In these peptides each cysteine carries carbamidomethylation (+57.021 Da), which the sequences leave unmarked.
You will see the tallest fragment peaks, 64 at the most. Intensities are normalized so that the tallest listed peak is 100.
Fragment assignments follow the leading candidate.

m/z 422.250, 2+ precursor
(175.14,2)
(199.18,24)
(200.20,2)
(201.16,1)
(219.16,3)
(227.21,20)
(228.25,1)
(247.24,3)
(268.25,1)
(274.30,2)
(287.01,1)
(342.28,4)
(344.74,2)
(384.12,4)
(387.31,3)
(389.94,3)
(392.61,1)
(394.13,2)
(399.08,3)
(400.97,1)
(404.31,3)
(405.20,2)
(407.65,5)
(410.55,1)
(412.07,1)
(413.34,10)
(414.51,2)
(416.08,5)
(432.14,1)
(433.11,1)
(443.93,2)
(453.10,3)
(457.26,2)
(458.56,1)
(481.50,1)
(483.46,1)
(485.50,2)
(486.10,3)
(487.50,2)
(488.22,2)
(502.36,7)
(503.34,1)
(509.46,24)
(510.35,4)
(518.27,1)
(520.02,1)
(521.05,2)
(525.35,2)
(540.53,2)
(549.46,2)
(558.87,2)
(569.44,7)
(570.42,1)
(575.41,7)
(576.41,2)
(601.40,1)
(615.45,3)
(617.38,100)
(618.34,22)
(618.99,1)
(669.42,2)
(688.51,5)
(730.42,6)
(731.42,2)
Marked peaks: y2 at 274.30 | y3 at 387.31 | y4 at 502.36 | y5 at 617.38 | y6 at 730.42 | b2 at 227.21 | b3 at 342.28 | a2 at 199.18 | precursor-H2O++ at 413.34 | y4 13C at 503.34 | y5 13C at 618.34 | y6 13C at 731.42
First choice: LLDDLVR, probability 99%
Mods: none
Molecular formula: C37H66N10O12
Calculated mass: 842.4862 Da
Precursor neutral mass: 842.485 Da

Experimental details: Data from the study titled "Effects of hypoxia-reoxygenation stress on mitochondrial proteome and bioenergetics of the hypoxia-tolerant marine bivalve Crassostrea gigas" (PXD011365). Origin (species): Magallana gigas. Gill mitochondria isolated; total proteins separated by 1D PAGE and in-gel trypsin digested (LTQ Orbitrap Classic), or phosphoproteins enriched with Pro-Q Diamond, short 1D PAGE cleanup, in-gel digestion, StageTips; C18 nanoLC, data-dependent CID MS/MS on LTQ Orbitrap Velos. Experimental condition: material: gill mitochondria; extract: phosphoprotein-enriched mitochondrial proteins. Digestion enzyme: trypsin. Fragments were measured at unit resolution, so match them within 0.5 m/z.